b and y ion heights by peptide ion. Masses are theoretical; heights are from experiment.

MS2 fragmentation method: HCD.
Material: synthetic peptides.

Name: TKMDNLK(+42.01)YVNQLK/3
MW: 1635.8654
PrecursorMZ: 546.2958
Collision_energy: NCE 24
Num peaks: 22
147.113 4 y1
230.150 4 b2
260.197 3 y2
301.187 4 y5(2+)
382.719 11 y6(2+)
388.255 1 y3
437.229 10 b7(2+)
467.771 16 y7(2+)
476.217 2 b4
502.298 22 y4
518.760 3 b8(2+)
524.313 5 y8(2+)
590.260 8 b5
601.367 31 y5
689.345 4 b11(2+)
703.344 14 b6
704.369 3 y11(2+)
764.430 100 y6
768.416 1 y12(2+)
873.450 17 b7
934.536 16 y7
1036.513 6 b8

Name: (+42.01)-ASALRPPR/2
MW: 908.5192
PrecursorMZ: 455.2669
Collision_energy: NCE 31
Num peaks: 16
175.119 31 y1
201.087 25 b2
263.166 3 y4(2+)
271.158 2 b5(2+)
272.124 41 b3
319.708 6 y5(2+)
355.227 8 y6(2+)
369.224 100 y3
385.208 7 b4
398.743 14 y7(2+)
525.326 7 y4
541.309 51 b5
638.410 3 y5
709.447 3 y6
735.415 3 b7
796.479 3 y7

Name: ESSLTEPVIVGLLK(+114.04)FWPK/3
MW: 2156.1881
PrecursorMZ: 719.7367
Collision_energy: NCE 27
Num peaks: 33
147.113 4 y1
217.082 11 b2
244.166 44 y2
304.114 9 b3
417.198 2 b4
430.245 18 y3
466.771 5 y6(2+)
518.246 3 b5
523.313 3 y7(2+)
551.824 5 y8(2+)
577.313 20 y4
601.358 9 y9(2+)
647.288 4 b6
657.900 7 y10(2+)
707.434 3 y11(2+)
744.341 1 b7
755.961 100 y12(2+)
819.451 29 y5
820.482 30 y13(2+)
843.409 8 b8
871.006 40 y14(2+)
927.548 9 y15(2+)
932.535 28 y6
956.494 4 b9
971.064 8 y16(2+)
1014.580 2 y17(2+)
1045.619 10 y7
1102.641 67 y8
1112.583 3 b11
1201.709 39 y9
1314.793 16 y10
1413.862 2 y11
1510.914 10 y12

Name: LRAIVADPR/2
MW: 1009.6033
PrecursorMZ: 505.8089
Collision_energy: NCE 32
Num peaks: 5
175.119 7 y1
270.192 1 b2
272.172 100 y2
624.419 1 b6
739.446 79 b7

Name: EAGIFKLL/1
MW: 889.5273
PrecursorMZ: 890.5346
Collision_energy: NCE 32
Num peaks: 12
201.087 3 b2
245.186 5 y2
258.108 54 b3
371.193 65 b4
373.281 58 y3
518.261 31 b5
520.349 34 y4
633.433 2 y5
646.356 16 b6
690.455 6 y6
759.440 100 b7
761.492 2 y7

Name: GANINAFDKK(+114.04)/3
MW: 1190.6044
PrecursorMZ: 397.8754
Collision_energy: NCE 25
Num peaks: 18
129.066 67 b2
243.109 30 b3
252.642 1 y3(2+)
261.156 15 y1
326.177 5 y4(2+)
356.193 7 b4
361.695 9 y5(2+)
389.251 23 y2
418.717 7 y6(2+)
470.236 3 b5
475.259 18 y7(2+)
504.278 54 y3
532.280 6 y8(2+)
541.273 6 b6
651.346 70 y4
722.383 72 y5
836.426 100 y6
949.510 4 y7

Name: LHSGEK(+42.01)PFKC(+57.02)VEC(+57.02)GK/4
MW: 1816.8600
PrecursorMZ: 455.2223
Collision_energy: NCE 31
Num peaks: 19
147.113 12 y1
204.134 10 y2
251.150 62 b2
338.182 13 b3
347.680 6 b6(2+)
364.165 26 y3
375.512 17 y9(3+)
395.204 4 b4
440.704 19 y7(2+)
493.208 15 y4
514.239 21 y8(2+)
524.246 22 b5
562.765 100 y9(2+)
592.276 11 y5
613.803 3 b10(2+)
694.352 8 b6
752.307 43 y6
880.402 29 y7
1027.470 15 y8

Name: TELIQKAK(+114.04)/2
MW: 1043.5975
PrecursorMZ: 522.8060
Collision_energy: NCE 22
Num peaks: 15
231.098 100 b2
261.156 20 y1
332.193 14 y2
344.182 79 b3
351.219 3 y5(2+)
407.761 40 y6(2+)
457.266 31 b4
460.288 27 y3
472.282 5 y7(2+)
585.324 9 b5
588.346 89 y4
701.430 80 y5
713.419 4 b6
784.456 18 b7
814.515 97 y6

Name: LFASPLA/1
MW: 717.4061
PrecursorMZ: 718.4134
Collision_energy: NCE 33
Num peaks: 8
203.139 12 y2
261.160 36 b2
300.192 100 y3
332.197 20 b3
387.224 20 y4
419.229 9 b4
516.282 6 b5
629.366 2 b6

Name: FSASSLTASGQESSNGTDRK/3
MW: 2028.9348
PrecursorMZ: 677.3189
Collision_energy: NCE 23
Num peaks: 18
147.113 1 y1
235.108 32 b2
303.214 4 y2
306.145 4 b3
393.177 8 b4
480.209 1 b5
589.773 5 y11(2+)
593.293 6 b6
633.289 13 y12(2+)
668.808 27 y13(2+)
694.341 1 b7
719.332 53 y14(2+)
775.874 35 y15(2+)
819.390 44 y16(2+)
862.906 67 y17(2+)
898.424 100 y18(2+)
941.940 47 y19(2+)
942.422 40 b19(2+)

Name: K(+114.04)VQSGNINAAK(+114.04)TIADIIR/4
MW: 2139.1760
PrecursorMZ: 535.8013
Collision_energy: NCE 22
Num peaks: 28
175.119 7 y1
288.203 20 y2
294.179 12 y5(2+)
342.214 5 b2
364.688 12 b6(2+)
401.287 11 y3
421.230 21 b7(2+)
470.272 10 b3
478.251 9 b8(2+)
509.626 7 y13(3+)
513.770 15 b9(2+)
516.314 40 y4
549.289 6 b10(2+)
557.833 37 y9(2+)
587.351 100 y5
593.351 39 y10(2+)
600.331 7 y16(3+)
633.353 5 y17(3+)
650.373 77 y11(2+)
670.357 10 b11(2+)
700.435 8 y6
706.915 13 y12(2+)
720.881 38 b12(2+)
728.369 63 b6
763.936 8 y13(2+)
777.423 7 b13(2+)
801.483 19 y7
841.453 12 b7